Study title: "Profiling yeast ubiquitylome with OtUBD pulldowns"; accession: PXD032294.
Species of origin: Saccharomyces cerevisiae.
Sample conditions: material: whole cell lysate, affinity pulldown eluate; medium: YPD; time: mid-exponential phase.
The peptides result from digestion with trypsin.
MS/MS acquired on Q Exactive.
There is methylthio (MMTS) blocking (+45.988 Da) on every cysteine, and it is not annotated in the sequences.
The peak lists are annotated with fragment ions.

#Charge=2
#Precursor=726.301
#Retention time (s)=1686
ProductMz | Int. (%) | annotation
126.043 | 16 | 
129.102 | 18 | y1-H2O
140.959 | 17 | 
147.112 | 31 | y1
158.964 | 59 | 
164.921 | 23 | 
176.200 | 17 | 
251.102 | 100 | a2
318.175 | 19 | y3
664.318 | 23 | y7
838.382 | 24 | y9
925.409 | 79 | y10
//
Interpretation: DYTM(+15.99)SSSTASSGNK (strong)
Mods: oxidation on M4 | Monoisotopic mass: 1450.5882 Da | Backbone bonds with an ion: 5 of 13 | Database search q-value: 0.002 | Order taken from the database: D1-M4, T8-S11, G12-N13